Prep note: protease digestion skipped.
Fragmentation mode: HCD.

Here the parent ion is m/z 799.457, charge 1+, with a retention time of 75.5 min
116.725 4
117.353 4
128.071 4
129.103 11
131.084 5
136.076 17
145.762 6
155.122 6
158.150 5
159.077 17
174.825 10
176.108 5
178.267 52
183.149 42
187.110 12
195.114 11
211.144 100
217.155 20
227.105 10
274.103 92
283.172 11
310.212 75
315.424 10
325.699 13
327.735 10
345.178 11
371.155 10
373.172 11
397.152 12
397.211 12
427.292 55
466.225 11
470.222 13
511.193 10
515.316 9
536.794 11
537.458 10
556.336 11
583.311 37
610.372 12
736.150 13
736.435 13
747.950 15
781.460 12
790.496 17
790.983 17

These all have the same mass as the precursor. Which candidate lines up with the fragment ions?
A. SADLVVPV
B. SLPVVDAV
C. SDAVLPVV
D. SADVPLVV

Answer: D

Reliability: high
Interpreted peaks:
  131.08 a2
  159.08 b2
  217.16 y2
  274.10 b3
  310.21 internal-VPL
  345.18 a4
  373.17 b4
  427.29 y4
  470.22 b5
  583.31 b6